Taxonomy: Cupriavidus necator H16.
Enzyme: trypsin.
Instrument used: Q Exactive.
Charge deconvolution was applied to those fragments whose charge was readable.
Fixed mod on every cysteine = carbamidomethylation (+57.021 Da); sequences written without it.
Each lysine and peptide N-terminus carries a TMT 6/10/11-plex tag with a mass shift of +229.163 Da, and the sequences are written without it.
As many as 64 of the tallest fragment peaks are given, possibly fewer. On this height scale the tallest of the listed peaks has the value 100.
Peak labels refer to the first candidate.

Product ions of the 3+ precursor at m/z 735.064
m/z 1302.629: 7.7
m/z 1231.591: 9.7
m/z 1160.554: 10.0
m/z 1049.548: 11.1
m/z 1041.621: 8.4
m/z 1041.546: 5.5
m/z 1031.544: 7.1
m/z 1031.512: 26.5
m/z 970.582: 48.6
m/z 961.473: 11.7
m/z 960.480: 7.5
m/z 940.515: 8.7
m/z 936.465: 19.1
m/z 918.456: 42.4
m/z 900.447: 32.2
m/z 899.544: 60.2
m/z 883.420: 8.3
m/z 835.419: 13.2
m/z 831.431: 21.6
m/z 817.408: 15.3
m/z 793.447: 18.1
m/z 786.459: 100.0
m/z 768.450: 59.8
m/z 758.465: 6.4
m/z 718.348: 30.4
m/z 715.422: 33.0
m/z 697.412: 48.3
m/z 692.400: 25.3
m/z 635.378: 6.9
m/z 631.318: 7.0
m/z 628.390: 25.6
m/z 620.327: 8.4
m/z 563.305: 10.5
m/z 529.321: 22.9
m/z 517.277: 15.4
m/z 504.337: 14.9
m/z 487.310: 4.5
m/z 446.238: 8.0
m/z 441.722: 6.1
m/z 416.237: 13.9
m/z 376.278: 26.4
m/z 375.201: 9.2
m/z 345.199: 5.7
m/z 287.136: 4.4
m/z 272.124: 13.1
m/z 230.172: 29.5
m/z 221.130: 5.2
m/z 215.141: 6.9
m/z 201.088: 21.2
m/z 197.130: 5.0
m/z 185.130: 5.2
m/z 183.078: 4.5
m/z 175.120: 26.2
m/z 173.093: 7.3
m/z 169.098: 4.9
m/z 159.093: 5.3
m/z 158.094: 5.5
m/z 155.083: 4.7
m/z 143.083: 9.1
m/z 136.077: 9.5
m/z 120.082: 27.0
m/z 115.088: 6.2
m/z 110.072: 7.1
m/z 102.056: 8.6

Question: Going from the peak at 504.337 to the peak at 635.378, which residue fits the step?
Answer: It works out to 131.041, which fits methionine (M) (residue mass 131.040).

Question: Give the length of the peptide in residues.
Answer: 16 amino acid residues.

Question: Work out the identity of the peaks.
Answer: y1 at 376.278 | y2 at 504.337 | y3 at 635.378 | y4 at 692.400 | y5 at 793.447 | y6 at 940.515 | b1 at 345.199 | b2 at 416.237 | b3 at 563.305 | b4 at 620.327 | b6 at 835.419 | b7 at 936.465 | b8 at 1049.548 | y2-NH3 at 487.310 | b6-H2O at 817.408 | b7-H2O at 918.456 | b8-H2O at 1031.544 | imm F at 120.082 | cleaved tag at 230.172

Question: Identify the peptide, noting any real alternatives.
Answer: DAFGNTTLLTFTGMQK 0.99

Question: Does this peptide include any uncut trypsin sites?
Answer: No site was missed.

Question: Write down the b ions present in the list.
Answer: b1, b2, b3, b4, b6, b7 and b8.

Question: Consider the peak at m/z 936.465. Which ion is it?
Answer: It is b7 at m/z 936.465: the first 7 residues (DAFGNTT), charge 1+.